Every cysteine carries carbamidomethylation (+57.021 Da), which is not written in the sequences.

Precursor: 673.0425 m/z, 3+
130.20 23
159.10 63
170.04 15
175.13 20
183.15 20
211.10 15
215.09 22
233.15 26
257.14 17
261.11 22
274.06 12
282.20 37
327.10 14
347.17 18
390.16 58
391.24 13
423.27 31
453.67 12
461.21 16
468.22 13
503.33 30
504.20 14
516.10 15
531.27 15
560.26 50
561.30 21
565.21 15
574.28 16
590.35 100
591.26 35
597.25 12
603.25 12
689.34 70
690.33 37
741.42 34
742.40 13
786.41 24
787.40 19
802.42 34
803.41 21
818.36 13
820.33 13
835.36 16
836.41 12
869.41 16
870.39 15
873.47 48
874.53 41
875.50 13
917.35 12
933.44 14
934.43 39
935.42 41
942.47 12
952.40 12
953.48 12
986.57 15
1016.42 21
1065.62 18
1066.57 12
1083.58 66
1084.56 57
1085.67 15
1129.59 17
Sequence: FLAELM[Oxidation]NVPIAIVSLGASR
Match probability: 99%
Modifications: oxidation on M6 | Elemental formula: C91H153N23O26S | Precursor error: -1.0 ppm | Bond coverage: 14 of 18 | Protein: Adenylosuccinate synthetase (purA, Q10ZD0) | Position in protein: 399-417 | Species: Trichodesmium erythraeum | Observed mass: 2016.106 Da
Fragment assignments:
- 175.13: y1
- 390.16: y4
- 503.33: y5
- 590.35: y6
- 689.34: y7
- 802.42: y8
- 873.47: y9
- 986.57: y10
- 1083.58: y11
- 935.42: y18(2+)
- 261.11: b2
- 461.21: b4
- 574.28: b5
- 835.36: b7
- 934.43: b8
- 516.10: b9(2+)
- 1065.62: y11-H2O
- 818.36: b7-NH3
- 917.35: b8-NH3
- 869.41: b17-H2O(2+)
- 233.15: a2
- 391.24: y4+i
- 504.20: y5+i
- 591.26: y6+i
- 690.33: y7+i
- 803.41: y8+i
- 1066.57: y11-H2O+i
- 1084.56: y11+i

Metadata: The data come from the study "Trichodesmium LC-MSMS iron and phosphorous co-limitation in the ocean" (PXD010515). In terms of species, the sample is from Trichodesmium erythraeum IMS101. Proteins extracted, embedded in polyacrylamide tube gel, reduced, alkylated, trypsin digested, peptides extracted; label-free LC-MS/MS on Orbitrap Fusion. Sample details: strain: IMS101. Enzyme used for proteolysis: trypsin. Run on Orbitrap Fusion. Fragments were measured at unit resolution, so match them within 0.5 m/z.